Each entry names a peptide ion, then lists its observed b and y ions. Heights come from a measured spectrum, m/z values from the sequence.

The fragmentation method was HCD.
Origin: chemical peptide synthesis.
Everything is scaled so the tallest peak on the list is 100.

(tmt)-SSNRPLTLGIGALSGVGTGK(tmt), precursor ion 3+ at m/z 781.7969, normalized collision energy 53
317.202:98% [b1]; 337.693:32% [b4^2];
376.276:56% [y1]; 386.219:24% [b5^2];
404.234:76% [b2]; 433.297:100% [y2];
442.761:6% [b6^2]; 493.285:20% [b7^2];
518.277:78% [b3]; 534.345:36% [y3];
549.827:8% [b8^2]; 578.338:72% [b9^2];
591.366:82% [y4]; 634.880:14% [b10^2];
663.391:50% [b11^2]; 674.378:20% [b4];
690.435:8% [y5]; 698.909:10% [b12^2];
747.456:16% [y6]; 771.431:4% [b5];
834.488:12% [y7]; 835.506:4% [y16^2];
884.515:4% [b6]; 1155.668:16% [b9];
1325.774:10% [b11]

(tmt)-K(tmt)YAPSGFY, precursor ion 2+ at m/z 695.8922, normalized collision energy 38
182.081:18% [y1]; 329.150:13% [y2];
386.171:2% [y3]; 459.794:11% [b4^2];
473.203:2% [y4]; 503.310:54% [b5^2];
531.821:100% [b6^2]; 570.256:21% [y5];
587.428:29% [b1]; 605.355:34% [b7^2];
641.293:4% [y6]; 750.491:22% [b2];
821.529:30% [b3]; 1005.613:3% [b5];
1062.635:9% [b6]; 1209.703:1% [b7]

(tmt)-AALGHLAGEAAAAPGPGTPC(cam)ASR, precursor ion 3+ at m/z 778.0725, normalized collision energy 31
340.208:19% [b5^2]; 396.750:17% [b6^2];
423.200:5% [y8^2]; 432.269:14% [b7^2];
451.711:4% [y9^2]; 460.779:7% [b8^2];
500.237:21% [y10^2]; 525.301:44% [b9^2];
535.756:9% [y11^2]; 560.819:65% [b10^2];
590.271:10% [y5]; 596.338:84% [b11^2];
631.856:58% [b12^2]; 667.375:22% [b13^2];
679.409:5% [b5]; 845.393:5% [y8];
902.415:10% [y9]; 999.468:100% [y10];
1070.505:17% [y11]; 1141.542:10% [y12];
1212.579:9% [y13]; 1262.705:3% [b12];
1283.616:9% [y14]; 1333.743:11% [b13]